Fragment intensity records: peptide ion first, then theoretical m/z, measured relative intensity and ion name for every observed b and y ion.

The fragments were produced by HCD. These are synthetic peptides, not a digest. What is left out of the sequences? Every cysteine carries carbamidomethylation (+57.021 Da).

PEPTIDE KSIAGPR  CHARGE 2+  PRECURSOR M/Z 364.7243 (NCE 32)
175.119;0.053(y1) 216.134;0.029(b2) 257.161;0.007(y5^2+) 272.172;0.021(y2) 329.193;0.096(y3)
400.230;0.314(y4) 457.277;0.005(b5) 513.314;0.356(y5) 600.346;1.000(y6)

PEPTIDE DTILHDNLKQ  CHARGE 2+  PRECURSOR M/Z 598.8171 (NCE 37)
147.076;1.000(y1) 217.082;0.511(b2) 275.171;0.413(y2) 330.166;0.290(b3) 348.172;0.025(b6^2+)
377.696;0.175(y6^2+) 388.255;0.041(y3) 405.193;0.008(b7^2+) 434.238;0.086(y7^2+) 443.250;0.074(b4)
490.780;0.021(y8^2+) 502.298;0.083(y4) 525.783;0.004(b9^2+) 541.304;0.007(y9^2+) 580.309;0.163(b5)
617.325;0.109(y5) 695.336;0.229(b6) 754.384;0.250(y6) 809.379;0.344(b7) 867.468;0.121(y7)
922.463;0.145(b8) 980.552;0.025(y8) 1050.558;0.019(b9)

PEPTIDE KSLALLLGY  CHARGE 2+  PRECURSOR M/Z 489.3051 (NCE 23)
182.081;0.487(y1) 216.134;0.006(b2) 239.103;0.990(y2) 313.715;0.018(b6^2+) 329.218;0.032(b3)
352.187;0.228(y3) 370.257;0.063(b7^2+) 398.768;0.073(b8^2+) 400.255;0.078(b4) 465.271;0.187(y4)
513.340;0.289(b5) 578.355;0.050(y5) 626.424;0.537(b6) 649.392;0.017(y6) 739.508;1.000(b7)
762.476;0.005(y7) 796.529;0.524(b8)

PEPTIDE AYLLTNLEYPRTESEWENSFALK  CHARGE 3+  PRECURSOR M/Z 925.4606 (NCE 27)
147.113;0.146(y1) 235.108;0.613(b2) 348.192;0.540(b3) 789.451;0.130(b7) 847.413;0.369(y14^2+)
928.944;0.359(y15^2+) 993.466;0.392(y16^2+) 1107.029;0.355(y18^2+) 1149.040;0.211(b19^2+) 1157.553;1.000(y19^2+)
1214.095;0.507(y20^2+) 1270.637;0.373(y21^2+)

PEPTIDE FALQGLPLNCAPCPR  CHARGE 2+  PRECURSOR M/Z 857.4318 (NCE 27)
175.119;0.002(y1) 219.113;0.077(b2) 272.172;0.026(y2) 332.197;0.044(b3) 432.202;0.006(y3)
460.255;0.032(b4) 517.277;0.073(b5) 529.255;0.095(y4) 542.755;0.078(y9^2+) 599.297;0.016(y10^2+)
600.292;0.040(y5) 627.808;0.002(y11^2+) 630.361;0.078(b6) 691.837;0.031(y12^2+) 727.414;0.004(b7)
748.379;0.028(y13^2+) 760.323;0.039(y6) 840.498;0.004(b8) 874.366;0.057(y7) 954.541;0.003(b9)
987.450;0.021(y8) 1084.503;1.000(y9) 1114.571;0.005(b10) 1185.609;0.006(b11) 1197.587;0.047(y10)
1254.608;0.190(y11) 1382.667;0.039(y12) 1442.692;0.003(b13) 1495.751;0.006(y13)

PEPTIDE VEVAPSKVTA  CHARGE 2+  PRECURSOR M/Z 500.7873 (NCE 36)
191.103;0.866(y2) 229.118;1.000(b2) 301.679;0.188(y6^2+) 328.187;0.172(b3) 399.224;0.033(b4)
418.266;0.081(y4) 505.298;0.059(y5) 602.351;0.404(y6) 673.388;0.150(y7) 772.456;0.036(y8)

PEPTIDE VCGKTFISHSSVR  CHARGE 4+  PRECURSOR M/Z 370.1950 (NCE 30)
175.119;0.598(y1) 260.106;0.037(b2) 274.187;0.084(y2) 293.159;0.287(y5^2+) 336.675;0.276(y6^2+)
361.219;0.234(y3) 393.217;0.163(y7^2+) 448.251;1.000(y4) 460.235;0.261(y12^3+) 466.751;0.119(y8^2+)
517.275;0.209(y9^2+) 581.322;0.034(y10^2+) 585.310;0.375(y5) 609.833;0.034(y11^2+) 672.342;0.621(y6)
785.426;0.149(y7) 932.495;0.036(y8) 1033.542;0.031(y9)

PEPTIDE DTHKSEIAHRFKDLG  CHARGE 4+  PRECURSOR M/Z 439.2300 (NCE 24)
189.123;0.049(y2) 217.082;0.082(b2) 241.622;0.012(b4^2+) 285.138;0.024(b5^2+) 349.659;0.040(b6^2+)
352.870;0.031(y9^3+) 354.141;0.025(b3) 392.535;0.020(b10^3+) 424.895;0.051(y11^3+) 436.741;0.075(y7^2+)
467.593;0.122(y12^3+) 472.259;0.315(y8^2+) 482.236;0.045(b4) 484.257;0.078(b12^3+) 510.249;0.014(b9^2+)
513.279;1.000(y13^3+) 522.599;0.262(b13^3+) 528.801;0.196(y9^2+) 546.962;0.087(y14^3+) 560.294;0.083(b14^3+)
579.314;0.018(y5) 593.322;0.062(y10^2+) 636.838;0.098(y11^2+) 698.310;0.026(b6) 700.886;0.034(y12^2+)

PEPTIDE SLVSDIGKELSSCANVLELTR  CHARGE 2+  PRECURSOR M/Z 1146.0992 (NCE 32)
175.119;0.396(y1) 201.123;0.620(b2) 276.167;0.154(y2) 300.192;0.390(b3) 389.251;0.262(y3)
502.251;0.586(b5) 518.293;0.256(y4) 615.335;0.213(b6) 631.377;0.255(y5) 672.356;0.152(b7)
810.425;0.197(y14^2+) 838.935;0.225(y15^2+) 844.489;0.235(y7) 895.477;0.407(y16^2+) 915.526;0.249(y8)
929.494;0.334(b9) 952.991;0.253(y17^2+) 996.507;0.312(y18^2+) 1042.578;0.227(b10) 1046.041;0.193(y19^2+)
1075.556;0.303(y9) 1162.589;0.539(y10) 1249.620;1.000(y11) 1362.705;0.803(y12) 1491.747;0.996(y13)
1619.842;0.359(y14) 1660.821;0.130(b16) 1676.864;0.987(y15)

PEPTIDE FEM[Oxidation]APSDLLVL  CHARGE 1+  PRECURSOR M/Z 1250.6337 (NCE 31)
277.118;0.178(b2) 424.154;1.000(b3) 495.191;0.650(b4) 756.450;0.296(y7) 794.303;0.297(b7)
907.387;0.663(b8) 1020.471;0.481(b9) 1119.539;0.079(b10)

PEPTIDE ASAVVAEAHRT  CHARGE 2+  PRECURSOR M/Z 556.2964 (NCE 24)
120.066;0.002(y1) 159.076;0.074(b2) 230.114;0.347(b3) 276.167;0.202(y2) 307.156;0.007(y5^2+)
329.182;0.912(b4) 342.675;0.050(y6^2+) 392.209;0.290(y7^2+) 413.226;0.223(y3) 428.250;0.330(b5)
441.743;0.386(y8^2+) 477.262;0.535(y9^2+) 484.263;0.314(y4) 496.767;0.554(b10^2+) 499.287;0.107(b6)
520.778;0.236(y10^2+) 613.305;0.400(y5) 628.330;0.060(b7) 684.342;1.000(y6) 699.367;0.037(b8)
783.411;0.841(y7) 836.426;0.058(b9) 882.479;0.117(y8) 953.516;0.052(y9) 1040.548;0.005(y10)

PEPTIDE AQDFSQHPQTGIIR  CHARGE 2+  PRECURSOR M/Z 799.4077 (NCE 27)
175.119;0.091(y1) 200.103;0.055(b2) 288.203;0.034(y2) 315.130;0.101(b3) 392.737;0.005(y7^2+)
458.309;0.040(y4) 461.267;0.053(y8^2+) 462.198;0.032(b4) 525.296;0.008(y9^2+) 549.230;0.034(b5)
559.356;0.050(y5) 568.812;0.063(y10^2+) 642.346;0.241(y11^2+) 677.289;0.045(b6) 687.415;0.033(y6)
699.860;0.198(y12^2+) 763.889;0.028(y13^2+) 784.468;1.000(y7) 814.348;0.375(b7) 911.401;0.006(b8)
921.526;0.307(y8) 1039.459;0.027(b9) 1049.585;0.082(y9) 1136.617;0.122(y10) 1140.507;0.008(b10)
1197.528;0.008(b11) 1283.686;0.031(y11) 1310.612;0.026(b12) 1398.712;0.069(y12) 1423.696;0.042(b13)

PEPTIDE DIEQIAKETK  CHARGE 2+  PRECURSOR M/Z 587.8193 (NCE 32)
147.113;0.231(y1) 229.118;0.768(b2) 248.160;0.588(y2) 358.161;0.310(b3) 377.203;0.167(y3)
409.243;0.073(y7^2+) 473.764;0.502(y8^2+) 486.219;0.315(b4) 505.298;0.325(y4) 530.306;0.190(y9^2+)
576.335;0.897(y5) 599.304;0.130(b5) 670.341;0.067(b6) 689.419;0.648(y6) 798.436;0.015(b7)
817.478;0.498(y7) 927.478;0.225(b8) 946.520;1.000(y8) 1028.526;0.065(b9)

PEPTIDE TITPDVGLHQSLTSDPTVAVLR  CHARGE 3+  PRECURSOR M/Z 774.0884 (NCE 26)
175.119;0.017(y1) 215.139;0.360(b2) 288.203;0.009(y2) 316.187;0.168(b3) 378.242;0.102(y7^2+)
387.271;0.011(y3) 458.309;0.034(y4) 557.377;0.023(y5) 575.299;0.034(b11^2+) 658.425;0.008(y6)
755.477;0.324(y7) 762.412;0.082(y14^2+) 847.465;0.087(y16^2+) 870.504;0.051(y8) 896.999;0.109(y17^2+)
954.513;0.070(y18^2+) 957.536;0.090(y9) 1003.039;1.000(y19^2+) 1053.563;0.749(y20^2+) 1058.584;0.115(y10)
1149.590;0.010(b11) 1171.668;0.025(y11) 1258.700;0.065(y12) 1386.759;0.028(y13) 1523.818;0.025(y14)